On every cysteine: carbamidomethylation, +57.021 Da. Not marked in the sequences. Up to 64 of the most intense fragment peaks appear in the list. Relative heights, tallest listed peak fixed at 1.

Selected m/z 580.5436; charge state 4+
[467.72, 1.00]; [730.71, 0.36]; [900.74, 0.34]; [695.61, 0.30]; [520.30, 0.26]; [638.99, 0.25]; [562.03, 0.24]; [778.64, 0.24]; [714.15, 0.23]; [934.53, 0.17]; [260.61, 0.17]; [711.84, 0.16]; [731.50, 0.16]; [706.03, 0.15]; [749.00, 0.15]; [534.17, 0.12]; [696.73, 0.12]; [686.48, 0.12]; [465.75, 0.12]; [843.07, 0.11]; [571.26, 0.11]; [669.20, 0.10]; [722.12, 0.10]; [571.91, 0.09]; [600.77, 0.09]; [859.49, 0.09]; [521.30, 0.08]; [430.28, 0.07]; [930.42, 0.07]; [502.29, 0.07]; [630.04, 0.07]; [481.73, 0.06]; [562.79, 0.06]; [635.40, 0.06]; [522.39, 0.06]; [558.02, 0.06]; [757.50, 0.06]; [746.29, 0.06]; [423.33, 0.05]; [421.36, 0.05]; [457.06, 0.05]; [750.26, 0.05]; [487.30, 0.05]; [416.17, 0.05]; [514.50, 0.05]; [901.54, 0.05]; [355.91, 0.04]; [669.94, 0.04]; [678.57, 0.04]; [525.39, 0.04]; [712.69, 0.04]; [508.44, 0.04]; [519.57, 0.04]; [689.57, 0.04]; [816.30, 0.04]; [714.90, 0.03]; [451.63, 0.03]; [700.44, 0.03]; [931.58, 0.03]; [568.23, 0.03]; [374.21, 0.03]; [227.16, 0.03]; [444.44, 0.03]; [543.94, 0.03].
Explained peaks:
423.33	y(3)
520.30	y(4)
260.61	y(4)^2+
635.40	y(5)
638.99	y(11)^2+
695.61	y(12)^2+
730.71	y(13)^2+
711.84	y(19)^3+
859.49	b(8)
930.42	b(9)
465.75	b(9)^2+
678.57	b(13)^2+
714.15	b(14)^2+
843.07	b(16)^2+
900.74	b(17)^2+
600.77	b(17)^3+
502.29	y(4)-H2O
686.48	y(12)-H2O^2+
722.12	y(13)-H2O^2+
669.20	y(18)^3+ or b(13)-H2O^2+
778.64	b(15)^2+ or y(14)-H2O^2+
521.30	y(4) isotope
931.58	b(9) isotope
Sequences that fit:
1. ADQDKMGIALAKLAEEDPTFR: 99%
Chemical formula: C100H163N27O34S
Monoisotopic mass: 2318.1576 Da
Share of listed intensity explained: 48%
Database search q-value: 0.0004
Taxon: Bacillus subtilis
Neutral mass: 2318.145 Da
Order not fixed by the main ion series: A1-D2, Q3-I8, A11-L13, T19-R21

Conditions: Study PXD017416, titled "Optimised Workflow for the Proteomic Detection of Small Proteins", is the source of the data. The material is from Bacillus subtilis subsp. subtilis str. 168. The sample: strain: 168 trp+; material: cells (intracellular proteins); extract: Arg-C digest; method: LTQ Orbitrap Elite, CID. Fragmentation: CID. Fragment tolerance: 0.5 m/z.